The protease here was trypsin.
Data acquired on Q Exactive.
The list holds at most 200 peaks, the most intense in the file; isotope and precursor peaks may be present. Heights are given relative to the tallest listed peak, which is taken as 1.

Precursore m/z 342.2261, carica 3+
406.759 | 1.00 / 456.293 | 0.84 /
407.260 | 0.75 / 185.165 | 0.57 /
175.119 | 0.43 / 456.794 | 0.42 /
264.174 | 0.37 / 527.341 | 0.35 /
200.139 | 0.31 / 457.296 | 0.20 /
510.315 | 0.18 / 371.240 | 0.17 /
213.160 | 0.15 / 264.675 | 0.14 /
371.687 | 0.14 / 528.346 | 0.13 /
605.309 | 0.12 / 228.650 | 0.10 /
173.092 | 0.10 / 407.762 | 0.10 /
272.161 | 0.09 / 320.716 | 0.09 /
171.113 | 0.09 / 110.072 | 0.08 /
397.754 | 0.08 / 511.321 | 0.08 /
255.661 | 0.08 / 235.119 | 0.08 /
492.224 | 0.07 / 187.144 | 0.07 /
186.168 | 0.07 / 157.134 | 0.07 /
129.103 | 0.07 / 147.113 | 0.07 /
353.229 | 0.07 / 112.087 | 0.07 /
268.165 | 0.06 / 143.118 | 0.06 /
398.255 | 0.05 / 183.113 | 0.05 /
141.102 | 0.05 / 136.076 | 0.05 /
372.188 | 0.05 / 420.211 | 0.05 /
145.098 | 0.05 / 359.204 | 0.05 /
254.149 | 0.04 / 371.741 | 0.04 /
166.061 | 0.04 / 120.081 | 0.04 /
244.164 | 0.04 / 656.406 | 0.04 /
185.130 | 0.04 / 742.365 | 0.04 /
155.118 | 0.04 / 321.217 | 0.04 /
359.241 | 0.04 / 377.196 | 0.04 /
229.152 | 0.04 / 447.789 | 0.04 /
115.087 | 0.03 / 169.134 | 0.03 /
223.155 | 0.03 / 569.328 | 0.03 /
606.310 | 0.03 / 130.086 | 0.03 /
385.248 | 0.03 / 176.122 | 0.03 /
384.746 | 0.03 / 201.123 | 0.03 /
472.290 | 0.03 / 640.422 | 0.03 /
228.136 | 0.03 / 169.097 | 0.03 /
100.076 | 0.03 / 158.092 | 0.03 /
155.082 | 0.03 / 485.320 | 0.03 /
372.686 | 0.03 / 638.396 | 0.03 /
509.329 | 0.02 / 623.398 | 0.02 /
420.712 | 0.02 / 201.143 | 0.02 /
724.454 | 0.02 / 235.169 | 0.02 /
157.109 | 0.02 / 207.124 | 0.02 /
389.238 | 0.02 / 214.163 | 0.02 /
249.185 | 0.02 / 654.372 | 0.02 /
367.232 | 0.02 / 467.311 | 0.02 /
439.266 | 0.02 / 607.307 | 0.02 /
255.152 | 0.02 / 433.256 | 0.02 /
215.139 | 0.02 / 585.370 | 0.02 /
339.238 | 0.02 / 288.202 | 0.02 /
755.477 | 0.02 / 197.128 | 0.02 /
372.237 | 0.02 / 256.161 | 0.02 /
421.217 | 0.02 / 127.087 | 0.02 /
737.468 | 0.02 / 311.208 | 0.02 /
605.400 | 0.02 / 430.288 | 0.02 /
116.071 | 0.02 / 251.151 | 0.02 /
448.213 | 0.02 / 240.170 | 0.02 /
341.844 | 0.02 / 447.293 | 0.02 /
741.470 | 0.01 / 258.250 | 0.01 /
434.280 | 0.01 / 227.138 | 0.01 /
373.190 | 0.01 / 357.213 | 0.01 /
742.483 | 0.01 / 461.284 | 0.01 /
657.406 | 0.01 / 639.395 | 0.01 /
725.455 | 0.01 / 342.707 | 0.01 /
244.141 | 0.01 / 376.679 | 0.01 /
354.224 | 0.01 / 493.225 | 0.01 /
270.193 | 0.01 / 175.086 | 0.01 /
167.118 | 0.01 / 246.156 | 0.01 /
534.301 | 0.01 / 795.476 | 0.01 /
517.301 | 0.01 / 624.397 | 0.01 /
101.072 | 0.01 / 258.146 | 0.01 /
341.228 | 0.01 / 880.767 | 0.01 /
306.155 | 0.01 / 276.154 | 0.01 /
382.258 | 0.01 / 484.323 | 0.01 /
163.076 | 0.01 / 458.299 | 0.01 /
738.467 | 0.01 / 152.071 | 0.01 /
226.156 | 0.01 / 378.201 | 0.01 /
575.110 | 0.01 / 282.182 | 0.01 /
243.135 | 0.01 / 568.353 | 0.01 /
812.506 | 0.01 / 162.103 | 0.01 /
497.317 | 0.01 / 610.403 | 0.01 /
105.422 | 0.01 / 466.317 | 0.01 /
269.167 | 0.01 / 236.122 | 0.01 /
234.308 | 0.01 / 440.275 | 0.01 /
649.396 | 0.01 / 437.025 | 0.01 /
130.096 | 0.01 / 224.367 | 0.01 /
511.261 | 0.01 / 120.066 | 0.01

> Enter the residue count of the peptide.
9 residues.

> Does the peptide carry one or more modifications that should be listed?
Negative.

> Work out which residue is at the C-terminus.
R, that is, arginine.

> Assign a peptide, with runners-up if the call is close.
IVATIPVRR (0.99)

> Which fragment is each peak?
y1: 175.119
y3: 430.288
y4: 527.341
y4 2+: 264.174
y5: 640.422
y5 2+: 320.716
y6: 741.470
y6 2+: 371.240
y7: 812.506
y7 2+: 406.759
y8 2+: 456.293
b2: 213.160
b4: 385.248
y1-H2O: 157.109
y1-NH3: 158.092
y4-H2O: 509.329
y4-NH3: 510.315
y4-NH3 2+: 255.661
y5-NH3: 623.398
y7-NH3: 795.476
y7-H2O 2+: 397.754
b4-H2O: 367.232
a2: 185.165
int(VA-CO): 143.118
int(AT-CO): 145.098
int(AT-H2O): 155.082
int(PV-CO): 169.134
int(VA): 171.113
int(AT): 173.092
int(TI-CO): 187.144
int(PV): 197.128
int(TI): 215.139
int(VAT-H2O): 254.149
int(VAT): 272.161
int(PVR): 353.229
int(IPVR): 466.317
imm. R-NH3: 112.087
y1 M+1: 176.122
a2 M+1: 186.168
b2 M+1: 214.163
y4-NH3 2+ M+1: 256.161
y4 2+ M+1: 264.675
y5 2+ M+1: 321.217
y6 2+ M+1: 371.741
y7-H2O 2+ M+1: 398.255
y7 2+ M+1: 407.260
y7 2+ M+2: 407.762
y8 2+ M+1: 456.794
y8 2+ M+2: 457.296
y4-NH3 M+1: 511.321
y4 M+1: 528.346
y5-NH3 M+1: 624.397

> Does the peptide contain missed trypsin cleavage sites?
No cut occurred after R8, so the count is 1.

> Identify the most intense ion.
Peak m/z 406.759 -> y7 2+: the last 7 residues (ATIPVRR), charge 2+.

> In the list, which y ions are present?
y1, y3, y4, y5, y6, y7 and y8.